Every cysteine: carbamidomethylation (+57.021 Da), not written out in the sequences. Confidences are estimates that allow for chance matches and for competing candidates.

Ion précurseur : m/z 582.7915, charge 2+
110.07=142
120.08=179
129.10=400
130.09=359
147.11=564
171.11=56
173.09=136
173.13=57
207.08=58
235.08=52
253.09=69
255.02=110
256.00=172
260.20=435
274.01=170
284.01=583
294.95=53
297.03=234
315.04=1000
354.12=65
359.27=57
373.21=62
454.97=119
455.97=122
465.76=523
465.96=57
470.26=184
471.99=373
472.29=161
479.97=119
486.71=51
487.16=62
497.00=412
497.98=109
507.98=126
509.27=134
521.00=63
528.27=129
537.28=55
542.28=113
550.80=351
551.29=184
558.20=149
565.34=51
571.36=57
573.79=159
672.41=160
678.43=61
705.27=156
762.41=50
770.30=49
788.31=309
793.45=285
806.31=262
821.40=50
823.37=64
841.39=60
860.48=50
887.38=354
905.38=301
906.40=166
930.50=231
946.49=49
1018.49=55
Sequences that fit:
#1 M(ox)SHDAFTVIK (prob. 0.99)
Mods: oxidation on M1; Molecular formula: C51H81N13O16S; Theoretical neutral mass: 1163.5645 Da; Precursor mass error: +3.4 ppm; Share of listed intensity explained: 47%; Backbone bonds with an ion: 9 of 9; Order not fixed by the main ion series: none
Interpreted peaks: 147.11 [y1 +K]; 260.20 [y2 +I]; 359.27 [y3 +V]; 678.43 [y6 +AFT]; 793.45 [y7 +D]; 930.50 [y8 +H]; 465.76 [y8 2+]; 509.27 [y9 2+ +S]; 235.08 [b2 +M(ox)S]; 487.16 [b4 +HD]; 558.20 [b5 +A]; 705.27 [b6 +F]; 806.31 [b7 +T]; 905.38 [b8 +V]; 129.10 [y1-H2O]; 130.09 [y1-NH3]; 354.12 [b3-H2O]; 788.31 [b7-H2O]; 841.39 [b8-CH4SO]; 887.38 [b8-H2O]; 207.08 [a2]; 573.79 [precursor-H2O 2+]; 253.09 [internal-HD]; 110.07 [imm. H]; 120.08 [imm. F]

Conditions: The sample was sourced from Homo sapiens. The digest was prepared with trypsin. Fragmentation type: HCD.